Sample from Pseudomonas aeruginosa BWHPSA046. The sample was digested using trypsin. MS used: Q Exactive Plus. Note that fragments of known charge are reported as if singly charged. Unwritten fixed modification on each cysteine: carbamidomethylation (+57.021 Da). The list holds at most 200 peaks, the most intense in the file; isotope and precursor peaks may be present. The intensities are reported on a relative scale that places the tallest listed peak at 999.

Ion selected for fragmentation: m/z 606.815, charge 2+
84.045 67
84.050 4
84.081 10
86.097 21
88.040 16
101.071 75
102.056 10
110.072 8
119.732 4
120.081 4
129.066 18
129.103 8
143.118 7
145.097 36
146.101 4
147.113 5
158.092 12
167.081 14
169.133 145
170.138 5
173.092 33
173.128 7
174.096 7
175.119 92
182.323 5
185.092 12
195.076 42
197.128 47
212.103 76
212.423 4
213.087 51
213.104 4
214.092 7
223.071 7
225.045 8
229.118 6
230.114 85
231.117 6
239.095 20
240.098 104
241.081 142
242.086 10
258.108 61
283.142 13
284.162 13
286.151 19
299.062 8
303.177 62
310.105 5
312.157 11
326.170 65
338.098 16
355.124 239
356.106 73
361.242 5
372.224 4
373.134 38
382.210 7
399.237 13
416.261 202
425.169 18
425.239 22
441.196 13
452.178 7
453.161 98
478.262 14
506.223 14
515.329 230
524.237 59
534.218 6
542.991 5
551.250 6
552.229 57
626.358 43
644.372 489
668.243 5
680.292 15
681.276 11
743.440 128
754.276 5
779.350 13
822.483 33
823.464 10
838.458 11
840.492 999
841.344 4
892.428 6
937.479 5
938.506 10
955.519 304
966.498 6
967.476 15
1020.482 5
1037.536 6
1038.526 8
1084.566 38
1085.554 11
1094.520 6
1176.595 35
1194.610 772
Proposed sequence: QEDPVEVLQR 99%
Mods: none | Chemical formula: C51H85N15O19 | Calculated mass: 1211.6146 Da | Cleavages seen: 9 of 9 | Residues the ladder does not order: none
Explained peaks: 840.492 (y7); 644.372 (y5); 955.519 (y8); 355.124 (b3-H2O); 515.329 (y4); 416.261 (y3); 169.133 (int PV-CO); 241.081 (b2-NH3); 743.440 (y6); 240.098 (b2-H2O); 453.161 (b4-NH3); 175.119 (y1); 230.114 (a2); 101.071 (a1); 356.106 (b3-NH3); 84.045 (immonium E-H2O); 326.170 (int PVE); 303.177 (y2); 258.108 (b2); 552.229 (b5-NH3); 213.087 (int DP); 197.128 (int PV); 626.358 (y5-H2O); 1084.566 (y9); 373.134 (b3); 822.483 (y7-H2O); 425.239 (int PVEV); 86.097 (immonium L/I); 286.151 (y2-NH3); 88.040 (immonium D); 680.292 (b6-H2O); 478.262 (y8++); 779.350 (b7-H2O); 399.237 (y3-NH3); 441.196 (int EDPV); 158.092 (y1-NH3); 185.092 (int DP-CO); 312.157 (int DPV); 681.276 (b6-NH3); 242.086 (b2-NH3 isotope); 102.056 (immonium E); 823.464 (y7-NH3); 452.178 (b4-H2O); 214.092 (int DP isotope); 231.117 (a2 isotope); 229.118 (int VE); 551.250 (b5-H2O); 170.138 (int PV-CO isotope); 372.224 (y6++)